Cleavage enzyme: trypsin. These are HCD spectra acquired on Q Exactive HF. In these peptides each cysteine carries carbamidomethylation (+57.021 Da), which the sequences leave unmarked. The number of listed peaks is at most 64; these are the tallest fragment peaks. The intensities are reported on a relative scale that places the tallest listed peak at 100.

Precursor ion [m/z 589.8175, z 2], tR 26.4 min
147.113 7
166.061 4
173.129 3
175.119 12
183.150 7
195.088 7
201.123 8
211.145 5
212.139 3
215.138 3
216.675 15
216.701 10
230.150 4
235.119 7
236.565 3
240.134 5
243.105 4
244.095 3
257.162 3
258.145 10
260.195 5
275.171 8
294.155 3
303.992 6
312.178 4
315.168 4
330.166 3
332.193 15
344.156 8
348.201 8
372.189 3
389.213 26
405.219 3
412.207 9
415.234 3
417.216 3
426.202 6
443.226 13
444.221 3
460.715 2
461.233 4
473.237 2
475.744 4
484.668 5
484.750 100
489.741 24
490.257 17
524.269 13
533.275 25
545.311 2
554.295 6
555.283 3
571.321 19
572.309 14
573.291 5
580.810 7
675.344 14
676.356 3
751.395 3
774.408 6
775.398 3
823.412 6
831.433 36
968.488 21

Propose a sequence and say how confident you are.
- IPHGVTGVQDR	98%

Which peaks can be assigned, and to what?
173.129 int(VT-CO), 175.119 y1+, 183.150 a2+, 195.088 int(HG), 201.123 int(VT), 211.145 b2+, 235.119 int(PH), 240.134 int(GVT-H2O), 244.095 int(QD), 258.145 int(GVT), 294.155 int(HGV), 315.168 int(GVTG), 348.201 b3+, 405.219 b4+, 475.744 y9-H2O++, 484.750 y9++, 524.269 y10-H2O++, 533.275 y10++, 580.810 parent-H2O++, 675.344 y6+, 774.408 y7+, 831.433 y8+, 968.488 y9+

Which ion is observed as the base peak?
m/z 484.750 is y9++: the last 9 residues (HGVTGVQDR), charge 2+.

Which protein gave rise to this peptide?
Dihydropyrimidinase-related protein 5 (DPYSL5, A8E641), residues 344 to 354.

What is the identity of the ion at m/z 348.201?
m/z 348.201 is b3+: the first 3 residues (IPH), charge 1+.

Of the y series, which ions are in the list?
y1, y6, y7, y8, y9 and y10.